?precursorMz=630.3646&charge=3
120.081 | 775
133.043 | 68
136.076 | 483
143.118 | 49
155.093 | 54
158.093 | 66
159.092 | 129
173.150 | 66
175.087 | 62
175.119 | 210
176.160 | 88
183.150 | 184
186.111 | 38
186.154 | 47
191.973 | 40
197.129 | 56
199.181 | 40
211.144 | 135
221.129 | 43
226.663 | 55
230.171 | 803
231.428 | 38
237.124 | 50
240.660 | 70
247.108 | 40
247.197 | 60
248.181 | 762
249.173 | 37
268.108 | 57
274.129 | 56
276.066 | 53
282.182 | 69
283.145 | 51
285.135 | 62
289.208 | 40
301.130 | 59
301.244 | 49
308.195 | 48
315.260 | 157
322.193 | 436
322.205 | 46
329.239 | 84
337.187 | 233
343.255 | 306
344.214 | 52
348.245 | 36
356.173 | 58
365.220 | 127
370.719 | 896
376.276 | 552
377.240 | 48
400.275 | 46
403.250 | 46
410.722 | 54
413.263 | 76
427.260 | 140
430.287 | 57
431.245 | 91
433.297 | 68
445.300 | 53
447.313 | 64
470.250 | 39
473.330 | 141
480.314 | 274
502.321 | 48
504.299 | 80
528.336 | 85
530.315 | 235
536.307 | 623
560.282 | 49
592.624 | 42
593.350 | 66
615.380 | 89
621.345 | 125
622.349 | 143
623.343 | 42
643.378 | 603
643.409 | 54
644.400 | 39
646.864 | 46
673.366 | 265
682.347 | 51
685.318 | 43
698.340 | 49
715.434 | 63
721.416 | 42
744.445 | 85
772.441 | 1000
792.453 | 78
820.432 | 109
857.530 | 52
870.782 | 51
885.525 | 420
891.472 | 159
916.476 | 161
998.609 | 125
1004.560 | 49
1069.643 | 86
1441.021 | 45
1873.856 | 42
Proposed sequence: [TMT6plex]-NSVLEIIAFHC[Carbamidomethyl]K[TMT6plex]
Conf.: 99%
Chemical formula: C80[13C]8H143N19[15N]2O22S | Explained intensity: 41% | Cleavages seen: 10 of 11 | Residues whose order the peaks leave open: L4-E5
Fragment assignments: 376.276 y(1), 536.307 y(2), 673.366 y(3), 337.187 y(3)²⁺, 820.432 y(4), 410.722 y(4)²⁺, 891.472 y(5), 1004.560 y(6), 344.214 b(1), 431.245 b(2), 530.315 b(3), 772.441 b(5), 885.525 b(6), 998.609 b(7), 1069.643 b(8), 403.250 a(2), 502.321 a(3), 744.445 a(5), 857.530 a(6), 356.173 int AFH, 120.081 F immonium, 133.043 C(cam) immonium, 230.171 tag ion

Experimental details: The sample analysed here came from Mus musculus. Experimental condition: material: spinal cord, Triton X-100 insoluble fraction; extract: 0.5% Triton X-100 insoluble fraction. Protease: trypsin. Measured on Orbitrap Fusion Lumos.